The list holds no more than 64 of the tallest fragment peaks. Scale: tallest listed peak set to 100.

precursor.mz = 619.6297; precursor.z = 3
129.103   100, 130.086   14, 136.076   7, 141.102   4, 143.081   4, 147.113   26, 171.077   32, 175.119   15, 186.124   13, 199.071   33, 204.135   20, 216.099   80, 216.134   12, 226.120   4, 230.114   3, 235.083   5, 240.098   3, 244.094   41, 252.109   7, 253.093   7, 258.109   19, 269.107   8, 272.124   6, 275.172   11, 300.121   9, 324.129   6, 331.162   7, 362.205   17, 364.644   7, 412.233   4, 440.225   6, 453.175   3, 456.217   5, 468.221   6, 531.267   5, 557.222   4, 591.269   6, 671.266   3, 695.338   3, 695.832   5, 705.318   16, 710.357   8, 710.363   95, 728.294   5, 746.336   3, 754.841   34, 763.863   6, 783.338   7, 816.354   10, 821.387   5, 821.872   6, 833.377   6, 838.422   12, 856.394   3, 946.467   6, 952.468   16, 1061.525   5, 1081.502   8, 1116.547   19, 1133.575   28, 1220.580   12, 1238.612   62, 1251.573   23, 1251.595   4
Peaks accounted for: 129.10 = y1-H2O, 130.09 = y1-NH3, 147.11 = y1, 186.12 = y2-H2O, 204.14 = y2, 216.13 = b2, 230.11 = y5-H2O²⁺, 275.17 = y3, 331.16 = b3, 362.21 = y4, 440.23 = a4, 456.22 = b8²⁺, 468.22 = b4, 591.27 = y6, 695.34 = y13²⁺, 705.32 = y7, 763.86 = y14²⁺, 783.34 = b7, 816.35 = y8-NH3, 821.39 = y15²⁺, 833.38 = y8, 946.47 = y9
Peptide call: SKDHAEDKLQNNDSAGK
ID confidence: almost certain, 99%
Calculated mass: 1855.8660 Da
Bond coverage: 12 of 16
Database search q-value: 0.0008
Residues whose order the peaks leave open: S1-K2, A5-D7, N12-D13

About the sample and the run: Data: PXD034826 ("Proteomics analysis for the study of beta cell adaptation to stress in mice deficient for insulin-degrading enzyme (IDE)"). Species: Mus musculus. Sample details: strain: NOD; material: pancreatic islets. Digested with trypsin. Instrument used: timsTOF. The software merged each recognised isotope cluster into one peak at charge 1.